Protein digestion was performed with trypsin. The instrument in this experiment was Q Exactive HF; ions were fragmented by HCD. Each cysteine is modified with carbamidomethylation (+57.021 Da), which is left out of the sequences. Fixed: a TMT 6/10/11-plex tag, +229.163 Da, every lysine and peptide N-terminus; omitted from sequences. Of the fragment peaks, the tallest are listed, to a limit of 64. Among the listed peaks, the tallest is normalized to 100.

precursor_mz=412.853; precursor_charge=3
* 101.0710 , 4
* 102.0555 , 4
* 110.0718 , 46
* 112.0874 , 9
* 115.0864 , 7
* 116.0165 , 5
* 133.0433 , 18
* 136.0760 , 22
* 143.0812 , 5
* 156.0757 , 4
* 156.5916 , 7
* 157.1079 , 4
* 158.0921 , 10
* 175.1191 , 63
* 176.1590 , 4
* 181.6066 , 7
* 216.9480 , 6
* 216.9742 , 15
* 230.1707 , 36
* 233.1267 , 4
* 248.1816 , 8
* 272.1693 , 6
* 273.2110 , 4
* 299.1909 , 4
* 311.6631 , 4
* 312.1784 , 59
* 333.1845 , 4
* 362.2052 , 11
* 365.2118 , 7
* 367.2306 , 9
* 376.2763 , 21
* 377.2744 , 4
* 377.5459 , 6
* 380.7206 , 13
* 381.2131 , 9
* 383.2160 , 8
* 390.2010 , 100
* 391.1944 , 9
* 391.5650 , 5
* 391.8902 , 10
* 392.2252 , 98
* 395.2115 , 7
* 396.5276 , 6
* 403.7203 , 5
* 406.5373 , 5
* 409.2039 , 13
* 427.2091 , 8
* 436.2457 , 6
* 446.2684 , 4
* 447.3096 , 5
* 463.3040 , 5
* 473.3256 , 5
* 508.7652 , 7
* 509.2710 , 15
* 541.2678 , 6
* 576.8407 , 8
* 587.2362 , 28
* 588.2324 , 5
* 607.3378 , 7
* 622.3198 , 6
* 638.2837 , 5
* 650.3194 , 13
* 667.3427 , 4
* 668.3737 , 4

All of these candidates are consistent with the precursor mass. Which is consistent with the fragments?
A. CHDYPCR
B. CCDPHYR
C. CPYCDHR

Option C, CPYCDHR.

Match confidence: almost certain, 99%
Matched peaks: [(175.1191, "y1 +R"), (312.1784, "y2 +H"), (156.5916, "y2++"), (427.2091, "y3 +D"), (587.2362, "y4 +C"), (390.2010, "b1 +C"), (650.3194, "b3 +PY"), (157.1079, "y1-H2O"), (158.0921, "y1-NH3"), (362.2052, "a1"), (622.3198, "a3"), (110.0718, "imm(H)"), (112.0874, "imm(R-NH3)"), (133.0433, "imm(C(cam))"), (136.0760, "imm(Y)"), (230.1707, "tag ion")]